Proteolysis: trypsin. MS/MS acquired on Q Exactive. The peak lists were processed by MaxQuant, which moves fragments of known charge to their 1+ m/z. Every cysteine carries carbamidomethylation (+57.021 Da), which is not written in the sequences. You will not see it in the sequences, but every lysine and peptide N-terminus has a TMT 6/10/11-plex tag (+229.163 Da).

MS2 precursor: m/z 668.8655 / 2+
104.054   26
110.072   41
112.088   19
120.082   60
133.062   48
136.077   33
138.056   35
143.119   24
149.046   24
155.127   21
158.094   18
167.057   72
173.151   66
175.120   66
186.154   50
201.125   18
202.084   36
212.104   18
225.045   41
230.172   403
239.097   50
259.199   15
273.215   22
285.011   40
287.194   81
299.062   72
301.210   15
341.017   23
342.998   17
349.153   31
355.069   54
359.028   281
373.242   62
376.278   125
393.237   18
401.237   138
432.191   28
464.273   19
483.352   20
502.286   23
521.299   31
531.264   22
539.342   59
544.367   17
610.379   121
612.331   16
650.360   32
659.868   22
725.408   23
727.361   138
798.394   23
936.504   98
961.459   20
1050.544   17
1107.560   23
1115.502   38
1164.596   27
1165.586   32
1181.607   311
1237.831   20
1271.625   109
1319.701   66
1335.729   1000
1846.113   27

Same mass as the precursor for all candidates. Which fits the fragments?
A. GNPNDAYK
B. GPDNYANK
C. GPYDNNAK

Answer: A
Matched fragment ions of the b and y series: 12 for A, 4 for B and 4 for C.

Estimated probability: 99%
Fragment assignments: {"y1": 376.278, "y2": 539.342, "y3": 610.379, "y4": 725.408, "y6": 936.504, "y7": 1050.544, "b1": 287.194, "b2": 401.237, "b4": 612.331, "b5": 727.361, "b6": 798.394, "b7": 961.459, "a1": 259.199, "a2": 373.242, "prec-H2O 2+": 659.868, "Y immonium": 136.077, "intact tag": 230.172}